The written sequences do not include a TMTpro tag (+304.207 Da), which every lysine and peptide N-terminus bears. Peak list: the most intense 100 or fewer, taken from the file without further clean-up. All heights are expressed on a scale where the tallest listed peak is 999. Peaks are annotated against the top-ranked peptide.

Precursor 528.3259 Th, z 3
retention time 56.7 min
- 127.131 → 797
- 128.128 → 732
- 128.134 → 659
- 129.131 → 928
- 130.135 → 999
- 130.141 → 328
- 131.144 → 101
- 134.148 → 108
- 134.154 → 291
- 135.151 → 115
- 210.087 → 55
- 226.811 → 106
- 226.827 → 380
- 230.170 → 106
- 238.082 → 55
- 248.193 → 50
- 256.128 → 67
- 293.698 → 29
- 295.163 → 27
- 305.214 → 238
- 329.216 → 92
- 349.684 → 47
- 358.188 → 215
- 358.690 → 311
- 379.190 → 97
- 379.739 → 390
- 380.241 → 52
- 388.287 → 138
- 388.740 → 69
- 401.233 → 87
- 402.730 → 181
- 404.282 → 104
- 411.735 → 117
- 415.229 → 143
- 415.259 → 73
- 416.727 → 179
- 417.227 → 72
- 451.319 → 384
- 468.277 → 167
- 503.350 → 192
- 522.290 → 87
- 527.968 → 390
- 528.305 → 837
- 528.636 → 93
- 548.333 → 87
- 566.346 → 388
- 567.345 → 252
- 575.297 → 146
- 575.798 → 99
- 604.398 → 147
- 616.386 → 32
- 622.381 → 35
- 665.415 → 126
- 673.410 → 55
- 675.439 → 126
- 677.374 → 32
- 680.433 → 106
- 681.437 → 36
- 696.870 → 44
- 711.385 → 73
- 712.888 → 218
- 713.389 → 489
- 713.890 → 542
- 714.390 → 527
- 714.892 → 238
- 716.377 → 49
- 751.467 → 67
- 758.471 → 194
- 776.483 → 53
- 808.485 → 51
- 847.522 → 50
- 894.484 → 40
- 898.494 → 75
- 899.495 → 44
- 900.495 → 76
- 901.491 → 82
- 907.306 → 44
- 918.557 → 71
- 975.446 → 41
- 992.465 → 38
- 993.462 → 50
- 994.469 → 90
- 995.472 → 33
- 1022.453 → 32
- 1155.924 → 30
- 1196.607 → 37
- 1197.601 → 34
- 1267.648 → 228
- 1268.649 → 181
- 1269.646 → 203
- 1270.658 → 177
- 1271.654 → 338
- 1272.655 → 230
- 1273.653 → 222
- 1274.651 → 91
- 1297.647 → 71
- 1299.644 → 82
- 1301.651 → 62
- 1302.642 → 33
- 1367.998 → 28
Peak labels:
  130.14 tag reporter
  129.13 tag reporter
  127.13 tag reporter
  128.13 tag reporter
  128.13 tag reporter
  566.35 y2
  451.32 y1
  130.14 tag reporter
  134.15 tag reporter
  567.35 y2+i
  305.21 cleaved tag
  758.47 b5-18
  503.35 b2
  604.40 b3
  675.44 b4
  665.42 y3
  135.15 tag reporter
  134.15 tag reporter
  404.28 b1
  131.14 tag reporter
  548.33 y2-18
  918.56 b7
  776.48 b5
  847.52 b6
Leading candidate: VVTATAAVDK
Assignment confidence: 99%
Lower-ranked matches: nothing close
Formula: C58[13C]14H125N13[15N]4O21
Theoretical neutral mass: 1581.9587 Da
Mass error: -1.8 ppm
Explained intensity: 42%
Cleavages seen: 9 of 9
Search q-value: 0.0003
Protein: Penicillin-binding protein transpeptidase domain (pbpB, Q6MHL9)
Neutral mass: 1581.956 Da

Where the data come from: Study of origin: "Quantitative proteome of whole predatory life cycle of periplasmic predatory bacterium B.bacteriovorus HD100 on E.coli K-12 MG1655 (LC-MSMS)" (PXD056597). Sample organism: Bdellovibrio bacteriovorus HD100. Experimental condition: strain: HD100 and K-12 MG1655; material: cell pellet; genotype: wild type; medium: Ca/HEPES buffer. Enzyme: trypsin. Recorded on Orbitrap Fusion Lumos.